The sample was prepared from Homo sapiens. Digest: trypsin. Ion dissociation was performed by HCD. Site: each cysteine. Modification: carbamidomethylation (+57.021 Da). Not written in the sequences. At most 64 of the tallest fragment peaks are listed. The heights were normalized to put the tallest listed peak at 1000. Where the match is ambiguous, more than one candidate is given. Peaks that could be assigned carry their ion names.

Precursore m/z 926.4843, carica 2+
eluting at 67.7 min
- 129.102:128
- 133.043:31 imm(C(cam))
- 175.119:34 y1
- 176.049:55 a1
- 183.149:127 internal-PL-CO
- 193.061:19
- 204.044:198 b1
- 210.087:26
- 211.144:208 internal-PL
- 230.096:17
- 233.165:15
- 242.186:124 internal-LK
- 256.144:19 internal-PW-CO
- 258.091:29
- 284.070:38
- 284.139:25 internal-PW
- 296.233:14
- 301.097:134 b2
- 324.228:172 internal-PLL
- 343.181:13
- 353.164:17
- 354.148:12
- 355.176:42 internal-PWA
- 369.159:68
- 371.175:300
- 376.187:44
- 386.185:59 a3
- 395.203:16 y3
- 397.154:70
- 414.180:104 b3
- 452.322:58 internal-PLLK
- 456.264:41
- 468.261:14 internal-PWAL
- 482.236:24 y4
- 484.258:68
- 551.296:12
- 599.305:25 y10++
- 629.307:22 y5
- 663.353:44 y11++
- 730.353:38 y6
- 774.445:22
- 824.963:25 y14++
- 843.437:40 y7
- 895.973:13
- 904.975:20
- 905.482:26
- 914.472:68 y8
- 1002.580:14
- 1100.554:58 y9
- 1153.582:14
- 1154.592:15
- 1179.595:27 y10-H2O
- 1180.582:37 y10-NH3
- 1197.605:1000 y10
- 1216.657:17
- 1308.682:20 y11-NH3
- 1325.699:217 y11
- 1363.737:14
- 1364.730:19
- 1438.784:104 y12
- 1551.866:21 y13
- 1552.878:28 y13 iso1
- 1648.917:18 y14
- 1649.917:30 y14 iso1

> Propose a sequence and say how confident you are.
(carb)-CPLLKPWALTFSYGR (confidence 99%)